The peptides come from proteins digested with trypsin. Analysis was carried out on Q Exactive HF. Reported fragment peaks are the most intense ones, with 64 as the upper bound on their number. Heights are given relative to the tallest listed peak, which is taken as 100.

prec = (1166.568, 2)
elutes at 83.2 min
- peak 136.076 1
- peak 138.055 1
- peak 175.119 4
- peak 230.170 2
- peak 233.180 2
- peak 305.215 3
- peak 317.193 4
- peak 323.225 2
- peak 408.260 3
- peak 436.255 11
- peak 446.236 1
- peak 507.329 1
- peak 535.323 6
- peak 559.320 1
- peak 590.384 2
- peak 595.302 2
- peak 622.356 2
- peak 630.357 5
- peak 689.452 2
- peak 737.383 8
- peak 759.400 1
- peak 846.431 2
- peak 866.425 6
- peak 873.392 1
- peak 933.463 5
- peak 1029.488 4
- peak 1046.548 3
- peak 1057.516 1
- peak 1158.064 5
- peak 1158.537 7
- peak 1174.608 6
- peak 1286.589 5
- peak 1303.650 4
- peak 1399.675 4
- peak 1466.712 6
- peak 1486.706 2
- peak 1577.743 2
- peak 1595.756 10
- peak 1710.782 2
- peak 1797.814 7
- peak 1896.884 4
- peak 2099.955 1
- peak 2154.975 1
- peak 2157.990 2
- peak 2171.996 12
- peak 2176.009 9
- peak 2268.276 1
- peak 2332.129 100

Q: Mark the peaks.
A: y1 +R (175.119); y3 +AA (317.193); y4 +E (446.236); y5 +L (559.320); y6 +A (630.357); y7 +E (759.400); y8 +S (846.431); y9 +S (933.463); y10 +L (1046.548); y11 +Q (1174.608); y12 +E (1303.650); y13 +Y (1466.712); y14 +E (1595.756); y15 +D (1710.782); y16 +S (1797.814); y17 +V (1896.884); b1 +[TMTpro]-M (436.255); b2 +V (535.323); b3 +S (622.356); b4 +D (737.383); b5 +E (866.425); b6 +Y (1029.488); b7 +E (1158.537); b8 +Q (1286.589); b9 +L (1399.675); b10 +S (1486.706); y14-H2O (1577.743); a1 (408.260); a2 (507.329); prec-NH3^2+ (1158.064); prec (2332.129); immonium Y (136.076); intact tag (305.215)

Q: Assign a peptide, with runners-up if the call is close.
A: [TMTpro]-MVSDEYEQLSSEALEAAR
Certainty: 0.99

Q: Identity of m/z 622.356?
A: At m/z 622.356: b3, corresponding to the first 3 residues (MVS), charge 1+.

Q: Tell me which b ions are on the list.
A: b1, b2, b3, b4, b5, b6, b7, b8, b9 and b10.

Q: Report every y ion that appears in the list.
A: y1, y3, y4, y5, y6, y7, y8, y9, y10, y11, y12, y13, y14, y15, y16 and y17.